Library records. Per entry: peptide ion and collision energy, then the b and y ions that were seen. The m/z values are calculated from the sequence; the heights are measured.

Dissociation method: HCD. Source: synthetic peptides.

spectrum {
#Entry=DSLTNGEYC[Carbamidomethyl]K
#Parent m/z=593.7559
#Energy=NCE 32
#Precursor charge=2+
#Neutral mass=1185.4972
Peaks
(147.113 27)[y1] (203.066 36)[b2] (307.143 50)[y2] (316.150 9)[b3] (417.198 14)[b4] (470.207 43)[y3] (599.249 6)[y4] (656.271 56)[y5]
(770.314 67)[y6] (871.361 100)[y7] (984.445 18)[y8]
}

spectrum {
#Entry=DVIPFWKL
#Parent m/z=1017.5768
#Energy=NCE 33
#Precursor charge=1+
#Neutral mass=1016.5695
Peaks
(215.103 26)[b2] (260.197 30)[y2] (328.187 19)[b3] (425.239 15)[b4] (446.276 37)[y3] (572.308 5)[b5] (593.345 6)[y4] (690.397 100)[y5]
(758.387 7)[b6] (803.481 7)[y6]
}

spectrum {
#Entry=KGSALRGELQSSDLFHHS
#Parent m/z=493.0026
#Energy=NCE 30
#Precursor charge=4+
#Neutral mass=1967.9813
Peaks
(106.050 14)[y1] (190.587 2)[y3^2] (243.109 35)[y2] (264.122 16)[y4^2] (307.193 2)[b6^2] (320.664 29)[y5^2] (347.533 8)[b10^3] (376.544 3)[b11^3]
(378.177 13)[y6^2] (380.168 35)[y3] (400.225 22)[b8^2] (421.693 14)[y7^2] (456.767 76)[b9^2] (457.277 33)[b5] (465.209 10)[y8^2] (481.591 3)[b14^3]
(520.796 60)[b10^2] (527.236 62)[y4] (529.239 3)[y9^2] (564.312 33)[b11^2] (576.301 3)[b16^3] (595.296 3)[y16^3] (607.828 6)[b12^2] (614.303 17)[y17^3]
(640.320 29)[y5] (650.302 5)[y11^2] (665.341 100)[b13^2] (721.884 14)[b14^2] (755.347 36)[y6] (799.442 3)[b8] (842.379 16)[y7] (863.947 3)[b16^2]
(912.526 6)[b9] (929.411 17)[y8]
}

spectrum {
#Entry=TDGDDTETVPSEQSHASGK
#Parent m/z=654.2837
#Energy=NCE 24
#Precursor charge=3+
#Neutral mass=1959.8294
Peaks
(204.134 2)[y2] (217.082 40)[b2] (274.103 6)[b3] (291.166 2)[y3] (362.203 3)[y4] (389.130 9)[b4] (465.717 1)[y9^2] (499.262 2)[y5]
(504.157 8)[b5] (514.244 100)[y10^2] (563.778 12)[y11^2] (586.294 4)[y6] (605.205 3)[b6] (614.302 12)[y12^2] (678.823 13)[y13^2] (714.353 3)[y7]
(729.347 13)[y14^2] (734.247 5)[b7] (786.860 15)[y15^2] (835.295 8)[b8] (843.396 2)[y8] (844.374 6)[y16^2] (872.885 59)[y17^2] (930.398 14)[y18^2]
(934.364 5)[b9] (1027.480 57)[y10] (1126.549 2)[y11] (1227.596 2)[y12]
}

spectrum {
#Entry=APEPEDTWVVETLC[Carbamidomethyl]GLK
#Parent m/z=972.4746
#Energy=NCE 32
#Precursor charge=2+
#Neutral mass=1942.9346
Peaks
(147.113 17)[y1] (169.097 87)[b2] (260.197 7)[y2] (298.140 69)[b3] (317.218 29)[y3] (395.193 4)[b4] (477.249 58)[y4] (524.235 8)[b5]
(590.333 26)[y5] (639.262 14)[b6] (691.381 48)[y6] (740.310 8)[b7] (820.423 63)[y7] (823.908 51)[y14^2] (888.430 1)[y15^2] (919.492 100)[y8]
(926.389 6)[b8] (936.956 7)[y16^2] (1018.560 74)[y9] (1025.457 9)[b9] (1124.526 4)[b10] (1204.639 43)[y10] (1253.568 2)[b11] (1305.687 28)[y11]
(1354.616 1)[b12] (1420.714 23)[y12] (1549.757 9)[y13] (1646.809 41)[y14] (1775.852 7)[y15]
}

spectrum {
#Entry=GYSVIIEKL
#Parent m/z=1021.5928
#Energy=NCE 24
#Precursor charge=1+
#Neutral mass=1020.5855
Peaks
(260.197 13)[y2] (389.239 32)[y3] (407.193 49)[b4] (502.324 46)[y4] (520.277 100)[b5] (615.408 19)[y5] (633.361 99)[b6] (714.476 16)[y6]
(762.403 93)[b7] (801.508 16)[y7] (890.498 65)[b8]
}

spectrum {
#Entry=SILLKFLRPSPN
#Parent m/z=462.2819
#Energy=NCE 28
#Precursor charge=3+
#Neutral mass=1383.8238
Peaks
(133.061 4)[y1] (201.123 33)[b2] (230.114 16)[y2] (314.207 8)[b3] (414.198 5)[y4] (427.292 2)[b4] (479.777 33)[y8^2] (486.324 8)[b8^2]
(534.850 3)[b9^2] (536.319 17)[y9^2] (570.299 5)[y5] (578.366 49)[b10^2] (592.861 100)[y10^2] (626.892 1)[b11^2] (649.403 4)[y11^2] (683.383 9)[y6]
(830.452 20)[y7] (958.547 8)[y8]
}

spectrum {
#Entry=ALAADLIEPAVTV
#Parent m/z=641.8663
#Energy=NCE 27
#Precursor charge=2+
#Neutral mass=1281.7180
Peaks
(118.086 9)[y1] (185.128 14)[b2] (219.134 100)[y2] (256.166 14)[b3] (318.202 4)[y3] (327.203 5)[b4] (442.230 12)[b5] (486.292 27)[y5]
(555.314 24)[b6] (615.335 10)[y6] (668.398 19)[b7] (797.440 24)[b8] (894.493 1)[b9] (965.530 17)[b10] (1064.599 12)[b11] (1165.646 2)[b12]
}

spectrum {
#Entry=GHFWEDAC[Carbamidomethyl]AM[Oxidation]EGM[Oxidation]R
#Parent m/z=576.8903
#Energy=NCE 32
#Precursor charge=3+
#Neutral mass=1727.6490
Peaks
(175.119 17)[y1] (195.088 70)[b2] (322.154 6)[y2] (328.131 14)[y5^2] (342.156 73)[b3] (363.649 24)[y6^2] (379.176 58)[y3] (386.656 5)[b6^2]
(422.175 29)[b7^2] (443.664 23)[y7^2] (502.190 5)[b8^2] (508.218 87)[y4] (528.235 32)[b4] (655.254 81)[y5] (657.278 41)[b5] (726.291 88)[y6]
(772.305 95)[b6] (843.342 100)[b7] (886.322 32)[y7] (1003.373 28)[b8] (1074.410 17)[b9]
}

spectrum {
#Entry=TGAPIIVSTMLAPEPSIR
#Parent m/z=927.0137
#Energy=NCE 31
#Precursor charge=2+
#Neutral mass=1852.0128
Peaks
(159.076 8)[b2] (175.119 10)[y1] (230.114 9)[b3] (327.166 17)[b4] (440.250 37)[b5] (472.288 43)[y4] (553.334 33)[b6] (601.330 1)[y5]
(652.403 15)[b7] (698.383 100)[y6] (739.435 6)[b8] (769.420 73)[y7] (812.461 1)[y15^2] (840.483 2)[b9] (882.504 49)[y8] (971.523 2)[b10]
(1013.545 26)[y9] (1084.607 2)[b11] (1114.593 27)[y10] (1201.625 83)[y11] (1300.693 63)[y12] (1413.777 25)[y13] (1526.861 3)[y14] (1623.914 2)[y15]
}

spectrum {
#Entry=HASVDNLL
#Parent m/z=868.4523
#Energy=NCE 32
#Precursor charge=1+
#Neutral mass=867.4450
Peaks
(209.103 100)[b2] (296.135 43)[b3] (395.204 23)[b4] (510.231 46)[b5] (624.274 40)[b6] (737.358 50)[b7]
}

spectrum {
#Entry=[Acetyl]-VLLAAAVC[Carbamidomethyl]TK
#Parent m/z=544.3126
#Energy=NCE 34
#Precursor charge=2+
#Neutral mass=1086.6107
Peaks
(147.113 13)[y1] (248.160 10)[y2] (255.170 90)[b2] (368.254 42)[b3] (408.191 34)[y3] (439.292 14)[b4] (507.260 20)[y4] (510.329 9)[b5]
(578.297 30)[y5] (649.334 57)[y6] (720.371 100)[y7] (833.455 25)[y8] (946.539 5)[y9]
}

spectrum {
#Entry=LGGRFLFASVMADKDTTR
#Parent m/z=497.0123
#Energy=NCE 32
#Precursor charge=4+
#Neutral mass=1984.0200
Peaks
(171.113 3)[b2] (175.119 7)[y1] (266.156 1)[b5^2] (276.167 1)[y2] (310.672 7)[y5^2] (322.698 1)[b6^2] (368.185 6)[y6^2] (377.214 13)[y3]
(384.235 2)[b4] (396.232 1)[b7^2] (403.704 15)[y7^2] (469.224 40)[y8^2] (492.241 15)[y4] (518.758 15)[y9^2] (531.304 12)[b5] (562.274 34)[y10^2]
(597.793 31)[y11^2] (605.645 12)[y16^3] (620.336 14)[y5] (624.653 100)[y17^3] (644.388 18)[b6] (671.327 10)[y12^2] (735.363 17)[y6] (791.456 7)[b7]
(806.400 25)[y7] (862.493 2)[b8] (937.441 20)[y8] (949.525 2)[b9] (1036.509 2)[y9] (1123.541 2)[y10]
}